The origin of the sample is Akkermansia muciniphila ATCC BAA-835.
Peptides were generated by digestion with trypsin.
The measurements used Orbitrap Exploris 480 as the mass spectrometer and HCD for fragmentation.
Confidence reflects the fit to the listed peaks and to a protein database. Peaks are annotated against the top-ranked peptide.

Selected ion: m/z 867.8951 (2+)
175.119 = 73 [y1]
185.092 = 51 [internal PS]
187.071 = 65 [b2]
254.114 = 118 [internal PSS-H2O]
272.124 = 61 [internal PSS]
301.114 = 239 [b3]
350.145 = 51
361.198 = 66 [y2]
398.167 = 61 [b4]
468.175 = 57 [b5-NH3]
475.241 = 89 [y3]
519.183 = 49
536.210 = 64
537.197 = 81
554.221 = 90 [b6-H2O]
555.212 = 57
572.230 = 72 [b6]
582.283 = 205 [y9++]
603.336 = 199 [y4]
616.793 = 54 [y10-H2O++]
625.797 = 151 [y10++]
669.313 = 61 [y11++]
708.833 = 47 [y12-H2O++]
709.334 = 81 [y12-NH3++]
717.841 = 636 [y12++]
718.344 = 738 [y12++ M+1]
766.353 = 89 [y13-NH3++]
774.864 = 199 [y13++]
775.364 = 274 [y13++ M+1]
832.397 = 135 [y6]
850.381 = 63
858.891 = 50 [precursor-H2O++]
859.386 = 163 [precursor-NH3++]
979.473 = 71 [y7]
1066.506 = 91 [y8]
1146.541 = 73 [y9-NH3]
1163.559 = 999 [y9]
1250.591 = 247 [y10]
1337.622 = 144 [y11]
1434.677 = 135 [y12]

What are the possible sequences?
ADNPSSPSFNDKNWR (99%)

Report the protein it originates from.
Glycoside hydrolase family 2 sugar binding (Amuc_0290, B2UMS6), residues 198 to 212.

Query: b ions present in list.
b2, b3, b4 and b6.

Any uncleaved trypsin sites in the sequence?
The missed-cleavage count is 1, with no cut after K12.

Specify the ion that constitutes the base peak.
m/z 1163.559 is y9: the last 9 residues (PSFNDKNWR), charge 1+.